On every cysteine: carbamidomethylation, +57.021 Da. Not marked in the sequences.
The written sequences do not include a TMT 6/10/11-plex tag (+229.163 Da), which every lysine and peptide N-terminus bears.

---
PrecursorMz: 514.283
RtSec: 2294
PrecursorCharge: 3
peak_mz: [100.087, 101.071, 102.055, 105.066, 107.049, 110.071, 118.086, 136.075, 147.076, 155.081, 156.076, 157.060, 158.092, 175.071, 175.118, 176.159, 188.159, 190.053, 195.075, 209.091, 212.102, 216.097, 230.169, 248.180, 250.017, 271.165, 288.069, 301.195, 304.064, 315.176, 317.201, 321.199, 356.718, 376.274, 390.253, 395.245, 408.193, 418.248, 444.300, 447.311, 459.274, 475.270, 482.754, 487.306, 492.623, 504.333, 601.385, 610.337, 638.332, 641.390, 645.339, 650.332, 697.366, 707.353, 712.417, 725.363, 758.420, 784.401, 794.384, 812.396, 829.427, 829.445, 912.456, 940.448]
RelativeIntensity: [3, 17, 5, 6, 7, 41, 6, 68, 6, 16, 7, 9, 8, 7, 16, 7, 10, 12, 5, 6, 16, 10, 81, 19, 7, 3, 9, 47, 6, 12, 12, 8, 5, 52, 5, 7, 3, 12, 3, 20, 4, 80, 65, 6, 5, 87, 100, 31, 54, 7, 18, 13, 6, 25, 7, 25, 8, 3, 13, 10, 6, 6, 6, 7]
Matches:
1. STGYSSQPGAK, very strong
Formula: C61[13C]8H111N15[15N]2O22; Calculated mass: 1539.8299 Da; Share of listed intensity explained: 69%; From protein: WASH complex subunit 5 (Washc5, Q8C2E7); Protein's organism: Mus musculus; Order not shown by the fragments: none
Annotated peaks: 601.385 = y4, 504.333 = y3, 230.169 = tag ion, 475.270 = b3, 136.075 = Y immonium, 638.332 = b4, 376.274 = y1, 301.195 = y4++, 610.337 = a4, 707.353 = b5-H2O, 725.363 = b5, 447.311 = y2, 101.071 = Q immonium, 155.081 = int. PG, 794.384 = b6-H2O, 317.201 = b1, 418.248 = b2, 812.396 = b6, 216.097 = int. SQ, 157.060 = int. SS-H2O, 712.417 = y5-NH3, 940.448 = b7, 175.071 = int. SS, 697.366 = a5, 487.306 = y3-NH3, 147.076 = int. SS-CO, 912.456 = a7, 390.253 = a2, 784.401 = a6

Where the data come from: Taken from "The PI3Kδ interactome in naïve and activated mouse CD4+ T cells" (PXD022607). This one is from Mus musculus. The enzyme used for digestion was trypsin. The measurements used Q Exactive Plus as the mass spectrometer and HCD for fragmentation.